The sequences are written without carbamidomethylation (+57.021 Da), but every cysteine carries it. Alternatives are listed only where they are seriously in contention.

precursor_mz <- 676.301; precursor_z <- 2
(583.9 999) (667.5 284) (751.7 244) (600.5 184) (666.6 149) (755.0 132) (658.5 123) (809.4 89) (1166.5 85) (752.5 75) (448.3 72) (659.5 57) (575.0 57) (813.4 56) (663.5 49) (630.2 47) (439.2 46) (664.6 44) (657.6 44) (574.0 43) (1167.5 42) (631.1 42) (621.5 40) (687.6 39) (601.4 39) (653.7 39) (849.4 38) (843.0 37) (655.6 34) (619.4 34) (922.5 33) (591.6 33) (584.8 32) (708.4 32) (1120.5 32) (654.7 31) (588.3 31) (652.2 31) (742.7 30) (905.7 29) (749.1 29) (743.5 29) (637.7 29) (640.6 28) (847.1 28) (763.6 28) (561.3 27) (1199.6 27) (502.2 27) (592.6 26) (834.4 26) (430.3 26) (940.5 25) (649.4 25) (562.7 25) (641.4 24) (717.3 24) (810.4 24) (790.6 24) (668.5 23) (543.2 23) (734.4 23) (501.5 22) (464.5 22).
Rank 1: NAPEMTFDDVGR
Confidence: 99%
Could also be: -
Elemental formula: C56H86N16O21S
Explained intensity: 40%
Backbone bonds with an ion: 6 of 11
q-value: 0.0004
Protein: PITH domain-containing protein (CGI_10021984, K1QGE0)
Protein positions: 110-121
Organism: Magallana gigas
Precursor neutral mass: 1350.587 Da
Order not shown by the fragments: N1-A2, P3-E4, D8-V10, G11-R12
Peak identities: y10^2 583.9; prec-H2O^2 667.5; y7 809.4; y10 1166.5; y10 iso1 1167.5; y8-H2O 922.5; y6 708.4; b10 1120.5; y5 561.3; y8 940.5; y7 iso1 810.4

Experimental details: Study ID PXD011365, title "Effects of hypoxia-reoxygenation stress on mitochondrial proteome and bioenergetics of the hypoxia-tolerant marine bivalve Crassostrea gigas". Source organism: Magallana gigas. Sample conditions: material: gill mitochondria; extract: phosphoprotein-enriched mitochondrial proteins. For digestion, trypsin was used. Low-resolution MS/MS; allow 0.5 m/z on fragment masses.